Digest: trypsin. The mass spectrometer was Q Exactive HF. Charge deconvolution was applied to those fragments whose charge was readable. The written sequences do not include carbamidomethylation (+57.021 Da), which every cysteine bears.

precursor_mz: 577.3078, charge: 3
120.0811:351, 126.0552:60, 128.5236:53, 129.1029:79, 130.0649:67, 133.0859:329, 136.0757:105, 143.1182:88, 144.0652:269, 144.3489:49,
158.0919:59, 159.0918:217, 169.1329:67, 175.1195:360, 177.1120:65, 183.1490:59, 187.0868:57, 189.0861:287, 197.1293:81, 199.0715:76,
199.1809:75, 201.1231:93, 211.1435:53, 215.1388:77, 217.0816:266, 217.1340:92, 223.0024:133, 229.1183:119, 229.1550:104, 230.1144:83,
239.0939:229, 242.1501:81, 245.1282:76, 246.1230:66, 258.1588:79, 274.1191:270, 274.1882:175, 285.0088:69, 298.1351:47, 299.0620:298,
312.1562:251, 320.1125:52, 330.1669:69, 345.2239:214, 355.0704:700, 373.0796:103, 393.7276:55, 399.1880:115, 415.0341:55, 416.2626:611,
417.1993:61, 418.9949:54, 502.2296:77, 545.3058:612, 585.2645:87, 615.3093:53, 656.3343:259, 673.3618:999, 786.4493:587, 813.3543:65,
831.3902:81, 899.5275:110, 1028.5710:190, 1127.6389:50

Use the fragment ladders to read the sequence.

With a charge of 3+, the precursor at m/z 577.3078 amounts to 1728.902 Da as a neutral molecule.

From the C-terminus, the y series, with water plus one proton (19.018) as its origin:
y1 175.1195: +156.1017 = R
y2 274.1882: +99.0687 = V
y3 345.2239: +71.0357 = A
y4 416.2626: +71.0387 = A
y5 545.3058: +129.0432 = E
y6 673.3618: +128.0560 = Q
y7 786.4493: +113.0875 = L/I
y8 899.5275: +113.0782 = L/I
y9 1028.5710: +129.0435 = E
y10 1127.6389: +99.0679 = V
Remaining mass between the last y ion and MH+: 602.27 = a gap, left open

b ladder (N-terminus first), start = proton (1.007):
b2 217.0816: +216.0743 = tentatively D + T, or E + S, order unknown
b3 330.1669: +113.0853 = L/I
b4 417.1993: +87.0324 = S
b(n) 831.3902: +414.1909 = a gap, left open

b 417.1993 plus y 1127.6389 differs from the neutral mass plus two protons by 186.08 = W

Result: <gap 216.0743>LSWVELLQEAAVR, incomplete where a mass is shown. Each L may be isoleucine.

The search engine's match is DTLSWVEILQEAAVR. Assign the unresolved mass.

216.0743 = DT (calculated 216.075)
The peptide's calculated mass is 1728.905 Da.

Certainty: secure
Peaks accounted for: 175.1195 is y1+ | 274.1882 is y2+ | 345.2239 is y3+ | 416.2626 is y4+ | 545.3058 is y5+ | 673.3618 is y6+ | 786.4493 is y7+ | 393.7276 is y7++ | 899.5275 is y8+ | 1028.5710 is y9+ | 1127.6389 is y10+ | 217.0816 is b2+ | 330.1669 is b3+ | 417.1993 is b4+ | 831.3902 is b7+ | 158.0919 is y1-NH3+ | 656.3343 is y6-NH3+ | 199.0715 is b2-H2O+ | 312.1562 is b3-H2O+ | 399.1880 is b4-H2O+ | 585.2645 is b5-H2O+ | 189.0861 is a2+ | 197.1293 is internal-TL-H2O | 201.1231 is internal-LS | 215.1388 is internal-TL | 229.1183 is internal-VE | 242.1501 is internal-LQ | 246.1230 is internal-SW-CO | 274.1191 is internal-SW | 502.2296 is internal-SWVE | 159.0918 is immonium W